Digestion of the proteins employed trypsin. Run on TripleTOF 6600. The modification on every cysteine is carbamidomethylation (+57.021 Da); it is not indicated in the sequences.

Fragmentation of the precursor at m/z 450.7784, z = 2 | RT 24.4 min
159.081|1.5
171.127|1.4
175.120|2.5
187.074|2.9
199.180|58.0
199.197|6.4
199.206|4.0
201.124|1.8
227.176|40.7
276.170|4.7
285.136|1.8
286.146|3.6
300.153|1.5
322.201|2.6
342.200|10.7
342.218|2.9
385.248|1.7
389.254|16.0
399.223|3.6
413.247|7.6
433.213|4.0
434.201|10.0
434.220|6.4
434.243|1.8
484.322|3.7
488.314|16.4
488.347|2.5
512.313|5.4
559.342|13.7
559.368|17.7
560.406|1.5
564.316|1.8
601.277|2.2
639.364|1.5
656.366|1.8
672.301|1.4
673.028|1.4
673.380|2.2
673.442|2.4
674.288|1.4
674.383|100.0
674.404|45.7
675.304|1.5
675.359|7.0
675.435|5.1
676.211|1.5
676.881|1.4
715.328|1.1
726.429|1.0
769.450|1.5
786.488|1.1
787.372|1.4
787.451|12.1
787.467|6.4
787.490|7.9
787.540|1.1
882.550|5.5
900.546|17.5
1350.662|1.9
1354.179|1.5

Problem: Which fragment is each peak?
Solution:
175.120: y(1)
187.074: int. DA
199.180: a(2)
227.176: b(2)
276.170: y(2)
286.146: int. DAV
300.153: int. LDA
342.200: b(3)
385.248: y(7)-H2O 2+
389.254: y(3)
399.223: int. LDAV
413.247: b(4)
484.322: a(5)
488.314: y(4)
512.313: b(5)
559.368: y(5)
656.366: y(6)-H2O
674.383: y(6)
726.429: b(7)
769.450: y(7)-H2O
787.467: y(7)
900.546: prec

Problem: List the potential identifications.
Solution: LLDAVLTR
Posterior probability: 99%

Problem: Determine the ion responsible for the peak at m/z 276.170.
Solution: The peak at m/z 276.170 belongs to y(2), i.e. the last 2 residues (TR), charge 1+.

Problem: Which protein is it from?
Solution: Prominin (T265_10374, A0A074Z2G3), residues 621 to 628; number of other genes with the same peptide: 1.

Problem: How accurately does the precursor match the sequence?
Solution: The deviation from the calculated m/z of 450.7793 is -2.0 ppm.

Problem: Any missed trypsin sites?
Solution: No missed sites.